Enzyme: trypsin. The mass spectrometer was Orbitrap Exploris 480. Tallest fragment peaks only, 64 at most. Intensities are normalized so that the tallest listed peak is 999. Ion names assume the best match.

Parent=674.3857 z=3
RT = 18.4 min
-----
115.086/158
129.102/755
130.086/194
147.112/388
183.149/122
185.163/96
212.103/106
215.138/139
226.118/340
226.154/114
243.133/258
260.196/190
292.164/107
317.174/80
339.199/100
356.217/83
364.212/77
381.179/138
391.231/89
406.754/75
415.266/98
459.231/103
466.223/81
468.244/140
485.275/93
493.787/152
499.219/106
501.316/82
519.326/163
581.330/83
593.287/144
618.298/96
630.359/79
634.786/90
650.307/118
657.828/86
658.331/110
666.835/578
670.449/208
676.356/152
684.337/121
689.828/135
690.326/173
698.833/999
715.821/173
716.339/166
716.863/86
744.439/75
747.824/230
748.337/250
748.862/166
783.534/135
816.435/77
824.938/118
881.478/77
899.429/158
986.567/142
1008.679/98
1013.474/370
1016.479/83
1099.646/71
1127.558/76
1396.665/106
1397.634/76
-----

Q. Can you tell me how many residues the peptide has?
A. Residues: 18.

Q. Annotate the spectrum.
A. y1-H2O = 129.102, y1-NH3 = 130.086, y1 = 147.112, y2 = 260.196, b4 = 459.231, y6 = 670.449, b12^2+ = 676.356, b6 = 684.337, y7 = 783.534, b15^2+ = 824.938, b16^2+ = 881.478, b8 = 899.429, y9 = 1008.679, b9 = 1013.474

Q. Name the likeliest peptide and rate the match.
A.
1. SSRQPQSQNPKLPLSILK, firm, 99%

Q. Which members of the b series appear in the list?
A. b4, b6, b8, b9, b12, b15 and b16.

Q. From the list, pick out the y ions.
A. y1, y2, y6, y7 and y9.